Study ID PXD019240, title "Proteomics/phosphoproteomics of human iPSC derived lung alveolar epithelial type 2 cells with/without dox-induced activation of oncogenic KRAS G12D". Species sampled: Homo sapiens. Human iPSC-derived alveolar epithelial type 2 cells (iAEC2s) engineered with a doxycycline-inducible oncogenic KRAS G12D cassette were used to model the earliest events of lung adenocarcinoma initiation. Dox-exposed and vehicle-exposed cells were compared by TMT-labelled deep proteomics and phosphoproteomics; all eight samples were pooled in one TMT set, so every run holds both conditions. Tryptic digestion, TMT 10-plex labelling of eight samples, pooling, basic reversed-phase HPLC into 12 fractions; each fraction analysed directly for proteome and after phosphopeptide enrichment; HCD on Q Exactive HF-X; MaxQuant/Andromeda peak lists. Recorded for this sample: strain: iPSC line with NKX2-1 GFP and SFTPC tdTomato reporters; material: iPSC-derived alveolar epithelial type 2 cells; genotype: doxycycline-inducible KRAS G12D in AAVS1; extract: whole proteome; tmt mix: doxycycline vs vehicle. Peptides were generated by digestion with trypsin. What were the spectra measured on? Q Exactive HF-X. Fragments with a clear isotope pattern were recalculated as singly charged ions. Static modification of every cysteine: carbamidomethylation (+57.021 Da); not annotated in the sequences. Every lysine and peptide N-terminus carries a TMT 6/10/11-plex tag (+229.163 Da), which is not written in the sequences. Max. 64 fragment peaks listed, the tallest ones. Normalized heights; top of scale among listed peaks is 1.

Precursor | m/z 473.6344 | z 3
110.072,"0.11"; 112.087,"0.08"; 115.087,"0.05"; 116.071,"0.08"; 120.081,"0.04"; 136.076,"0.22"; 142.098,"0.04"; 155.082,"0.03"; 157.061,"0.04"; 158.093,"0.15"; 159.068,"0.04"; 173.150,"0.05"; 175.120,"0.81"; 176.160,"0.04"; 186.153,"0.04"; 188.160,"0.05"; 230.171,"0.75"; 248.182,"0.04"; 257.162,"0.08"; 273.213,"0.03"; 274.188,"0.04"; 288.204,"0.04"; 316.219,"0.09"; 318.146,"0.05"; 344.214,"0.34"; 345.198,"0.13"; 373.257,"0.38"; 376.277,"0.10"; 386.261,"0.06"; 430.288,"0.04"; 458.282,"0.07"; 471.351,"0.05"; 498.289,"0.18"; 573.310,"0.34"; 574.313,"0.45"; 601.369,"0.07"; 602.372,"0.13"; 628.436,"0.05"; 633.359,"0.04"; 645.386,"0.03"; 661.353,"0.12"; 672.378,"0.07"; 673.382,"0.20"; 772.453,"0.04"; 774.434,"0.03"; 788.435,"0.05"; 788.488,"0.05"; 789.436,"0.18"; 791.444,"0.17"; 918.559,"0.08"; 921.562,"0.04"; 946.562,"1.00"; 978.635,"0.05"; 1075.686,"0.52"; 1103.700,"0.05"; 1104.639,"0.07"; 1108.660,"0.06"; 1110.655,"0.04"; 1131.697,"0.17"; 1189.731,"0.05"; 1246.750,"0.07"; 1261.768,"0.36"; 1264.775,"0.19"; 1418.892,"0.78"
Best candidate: NPGYIKLR, 99%
PTMs: only the fixed ones | Molecular formula: C60[13C]8H113N15[15N]2O15 | Calculated mass: 1417.8811 Da | Precursor error: +0.2 ppm | Bonds covered: 7 of 7 | Protein match: Prohibitin-2 (PHB2, Q99623) | Neutral mass: 1417.881 Da
Peak annotations:
ion	m/z
immonium R-17	112.09
immonium Y	136.08
y1-17	158.09
y1	175.12
whole tag	230.17
y2	288.20
a1	316.22
internal-PGY	318.15
b1	344.21
b3	498.29
y3-17	628.44
a4	633.36
b4	661.35
b5	774.43
internal-PGYIK	788.49
y6	978.64
y7	1075.69
a6	1103.70
b6	1131.70
p	1418.89